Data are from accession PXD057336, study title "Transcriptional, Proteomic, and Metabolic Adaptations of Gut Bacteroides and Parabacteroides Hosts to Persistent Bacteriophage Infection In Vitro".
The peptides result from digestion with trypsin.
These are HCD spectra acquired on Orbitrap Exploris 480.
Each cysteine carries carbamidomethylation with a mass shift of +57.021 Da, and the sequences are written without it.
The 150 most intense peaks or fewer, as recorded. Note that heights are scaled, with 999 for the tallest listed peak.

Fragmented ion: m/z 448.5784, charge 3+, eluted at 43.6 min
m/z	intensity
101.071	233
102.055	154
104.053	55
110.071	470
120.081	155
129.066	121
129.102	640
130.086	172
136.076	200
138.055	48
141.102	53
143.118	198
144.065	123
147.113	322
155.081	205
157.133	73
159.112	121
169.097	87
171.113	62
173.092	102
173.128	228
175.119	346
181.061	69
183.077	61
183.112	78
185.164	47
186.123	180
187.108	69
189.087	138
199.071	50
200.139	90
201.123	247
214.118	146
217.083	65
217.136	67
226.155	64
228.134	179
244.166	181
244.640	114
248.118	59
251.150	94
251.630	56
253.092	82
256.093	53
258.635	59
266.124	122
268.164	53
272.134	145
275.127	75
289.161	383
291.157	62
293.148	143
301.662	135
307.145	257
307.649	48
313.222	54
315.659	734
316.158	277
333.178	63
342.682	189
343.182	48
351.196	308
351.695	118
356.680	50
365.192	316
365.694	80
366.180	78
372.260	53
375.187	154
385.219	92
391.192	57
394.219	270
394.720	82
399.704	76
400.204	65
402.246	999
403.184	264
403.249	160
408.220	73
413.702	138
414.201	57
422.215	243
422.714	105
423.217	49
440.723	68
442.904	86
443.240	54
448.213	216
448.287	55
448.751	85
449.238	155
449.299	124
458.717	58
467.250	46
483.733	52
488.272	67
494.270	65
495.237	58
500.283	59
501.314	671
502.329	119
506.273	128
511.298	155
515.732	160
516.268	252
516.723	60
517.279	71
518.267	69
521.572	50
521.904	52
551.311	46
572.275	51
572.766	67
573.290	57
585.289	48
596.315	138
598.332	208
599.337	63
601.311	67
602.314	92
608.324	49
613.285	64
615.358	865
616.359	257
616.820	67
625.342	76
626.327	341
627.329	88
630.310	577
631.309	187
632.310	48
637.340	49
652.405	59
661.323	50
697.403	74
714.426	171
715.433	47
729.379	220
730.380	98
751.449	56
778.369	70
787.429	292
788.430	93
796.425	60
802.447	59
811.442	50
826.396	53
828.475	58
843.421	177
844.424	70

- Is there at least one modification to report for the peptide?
  None.

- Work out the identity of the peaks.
  101.071 a2 | 110.071 imm H | 129.066 b2 | 175.119 y1 | 186.123 int. NV-CO | 200.139 int. LN-CO | 214.118 int. NV | 228.134 int. LN | 251.150 int. HL | 258.635 b5 2+ | 266.124 b3 | 272.134 y2-NH3 | 275.127 int. HH | 289.161 y2 | 307.145 b6-NH3 2+ | 307.649 b6-NH3 2+ iso1 | 315.659 b6 2+ | 316.158 b6 2+ iso1 | 356.680 b7-NH3 2+ | 365.192 b7 2+ | 365.694 b7 2+ iso1 | 375.187 a4 | 385.219 y3-NH3 | 402.246 y3 | 403.184 b4 | 403.249 y3 iso1 | 413.702 b8-NH3 2+ | 414.201 b8-NH3 2+ iso1 | 422.215 b8 2+ | 422.714 b8 2+ iso1 | 423.217 b8 2+ iso2 | 442.904 precursor-NH3 3+ | 443.240 precursor-NH3 3+ iso1 | 488.272 a5 | 501.314 y4 | 516.268 b5 | 598.332 y5-NH3 | 599.337 y5-NH3 iso1 | 602.314 a6 | 613.285 b6-NH3 | 615.358 y5 | 616.359 y5 iso1 | 630.310 b6 | 631.309 b6 iso1 | 632.310 b6 iso2 | 697.403 y6-NH3 | 714.426 y6 | 715.433 y6 iso1 | 729.379 b7 | 730.380 b7 iso1 | 811.442 y7-NH3 | 826.396 b8-NH3 | 828.475 y7 | 843.421 b8 | 844.424 b8 iso1

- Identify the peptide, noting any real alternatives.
  GAHHLNVNVLNR
Confidence: 90%